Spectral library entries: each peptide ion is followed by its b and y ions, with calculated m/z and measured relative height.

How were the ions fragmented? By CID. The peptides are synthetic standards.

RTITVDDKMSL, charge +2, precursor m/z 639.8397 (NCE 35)
219.1339 (117) y2
258.1561 (33) b2
286.1818 (50) b5++
343.6952 (17) b6++
350.1744 (50) y3
371.2401 (183) b3
465.2562 (83) b8++
472.2878 (183) b4
478.2694 (150) y4
511.2654 (50) y9++
530.7764 (999) b9++
561.7892 (67) y10++
571.3562 (549) b5
574.2924 (966) b10++
593.2963 (483) y5
686.3832 (849) b6
708.3232 (150) y6
801.4101 (649) b7
807.3917 (50) y7
908.4393 (50) y8
929.5051 (649) b8
1021.5234 (17) y9
1060.5455 (83) b9
1122.5710 (283) y10

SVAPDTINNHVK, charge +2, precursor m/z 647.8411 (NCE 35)
187.1077 (20) b2
258.1448 (70) b3
383.2401 (10) y3
413.2325 (30) y7++
470.7460 (210) y8++
497.2831 (20) y4
519.2723 (999) y9++
554.7909 (789) y10++
571.2722 (10) b6
574.7884 (20) b11++
604.3251 (30) y11++
611.3260 (80) y5
724.4100 (30) y6
825.4577 (140) y7
940.4847 (40) y8
1037.5375 (190) y9
1049.5011 (10) b10
1108.5746 (40) y10
1148.5695 (90) b11

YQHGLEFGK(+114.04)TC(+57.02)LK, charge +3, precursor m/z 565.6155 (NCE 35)
215.0977 (10) b3++
243.6084 (10) b4++
260.1969 (20) y2
261.1412 (20) y4++
292.1292 (80) b2
300.1505 (20) b5++
364.6718 (50) b6++
382.2102 (80) y5++
410.7209 (140) y6++
420.2275 (70) y3
429.1881 (70) b3
438.2060 (50) b7++
466.7167 (20) b8++
484.2551 (430) y7++
486.2096 (40) b4
521.2752 (260) y4
548.7764 (60) y8++
587.7856 (70) b9++
599.2936 (50) b5
605.3184 (10) y9++
633.8292 (170) y10++
638.3094 (40) b10++
702.3586 (999) y11++
718.3248 (30) b11++
728.3362 (210) b6
763.4131 (50) y5
766.3879 (40) y12++
774.8668 (140) b12++
820.4346 (120) y6
875.4046 (80) b7
932.4261 (30) b8
967.5030 (40) y7

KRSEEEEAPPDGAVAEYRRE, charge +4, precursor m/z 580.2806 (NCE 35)
312.1666 (60) y4++
380.1852 (20) b6++
421.5423 (30) y11+++
444.7065 (60) b7++
453.8932 (989) y12+++
466.2162 (40) b13+++
477.5723 (20) y13+++
480.2251 (200) b8++
501.2780 (10) b4
525.7700 (140) y9++
528.7515 (60) b9++
583.2834 (20) y10++
623.3260 (10) y4
630.3206 (20) b5
631.8098 (450) y11++
634.7913 (10) b11++
672.3203 (20) b18+++
680.3362 (999) y12++
715.8548 (170) y13++
759.3632 (20) b6
780.3761 (70) y14++
844.8973 (20) y15++
848.3947 (10) b16++
888.4058 (30) b7
959.4429 (150) b8

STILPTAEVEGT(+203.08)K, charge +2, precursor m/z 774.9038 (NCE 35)
302.1711 (280) b3
415.2551 (679) b4
451.2399 (10) y2
508.2613 (40) y3
512.3079 (10) b5
567.7798 (40) y9++
613.3555 (40) b6
624.3219 (100) y10++
637.3039 (60) y4
680.8640 (10) y11++
684.3926 (40) b7
736.3723 (30) y5
813.4352 (30) b8
865.4149 (60) y6
912.5037 (30) b9
936.4520 (30) y7
1037.4998 (20) y8
1041.5463 (60) b10
1098.5677 (10) b11
1134.5525 (999) y9
1247.6366 (120) y10
1360.7206 (10) y11
1402.6948 (20) b12

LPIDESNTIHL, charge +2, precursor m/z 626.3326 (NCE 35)
211.1441 (60) b2
269.1608 (160) y2
324.2282 (30) b3
382.2449 (20) y3
439.2551 (70) b4
483.2926 (40) y4
521.2642 (30) y9++
560.7853 (480) b10++
568.2977 (50) b5
569.7906 (999) y10++
597.3355 (40) y5
684.3675 (120) y6
769.3727 (10) b7
813.4101 (110) y7
870.4203 (30) b8
928.4371 (300) y8
983.5044 (90) b9
1041.5211 (160) y9
1138.5739 (30) y10